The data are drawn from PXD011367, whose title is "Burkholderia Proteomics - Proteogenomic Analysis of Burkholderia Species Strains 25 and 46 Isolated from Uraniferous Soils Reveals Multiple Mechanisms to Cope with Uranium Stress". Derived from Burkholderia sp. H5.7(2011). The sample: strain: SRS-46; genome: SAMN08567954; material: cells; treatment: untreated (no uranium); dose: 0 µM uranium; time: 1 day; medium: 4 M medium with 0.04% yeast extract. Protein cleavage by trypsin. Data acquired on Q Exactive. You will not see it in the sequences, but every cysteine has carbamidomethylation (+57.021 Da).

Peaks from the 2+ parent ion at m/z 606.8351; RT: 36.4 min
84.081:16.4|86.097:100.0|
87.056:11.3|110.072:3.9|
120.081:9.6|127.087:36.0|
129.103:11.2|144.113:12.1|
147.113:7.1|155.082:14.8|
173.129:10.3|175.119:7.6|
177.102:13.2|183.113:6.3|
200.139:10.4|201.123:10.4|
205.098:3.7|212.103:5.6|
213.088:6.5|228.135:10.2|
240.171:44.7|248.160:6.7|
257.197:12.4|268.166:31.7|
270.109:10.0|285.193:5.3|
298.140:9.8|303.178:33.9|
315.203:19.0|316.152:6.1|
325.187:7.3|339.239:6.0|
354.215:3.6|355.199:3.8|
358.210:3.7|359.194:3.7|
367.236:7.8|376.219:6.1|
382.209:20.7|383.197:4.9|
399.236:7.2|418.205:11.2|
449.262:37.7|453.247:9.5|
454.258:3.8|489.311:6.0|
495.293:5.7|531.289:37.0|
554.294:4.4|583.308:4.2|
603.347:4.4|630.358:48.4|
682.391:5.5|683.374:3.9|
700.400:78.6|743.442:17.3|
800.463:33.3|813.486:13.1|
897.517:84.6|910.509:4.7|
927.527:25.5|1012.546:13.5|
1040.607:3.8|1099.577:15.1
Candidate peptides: {"LSDPGLVLDGAR": "50%", "ISDPGLVLDGAR": "50%"}
Assigned peaks (first sequence): immonium L/I 86.10, int PG-CO 127.09, int PG 155.08, a2+ 173.13, y1+ 175.12, b2-H2O+ 183.11, b2+ 201.12, int DP 213.09, int PGL 268.17, int DPG 270.11, b3-H2O+ 298.14, y3+ 303.18, b3+ 316.15, int PGLV 367.24, y4+ 418.21, y9++ 449.26, y5+ 531.29, b6+ 583.31, y6+ 630.36, y7+ 743.44, y8+ 800.46, y9+ 897.52, y10+ 1012.55, y11+ 1099.58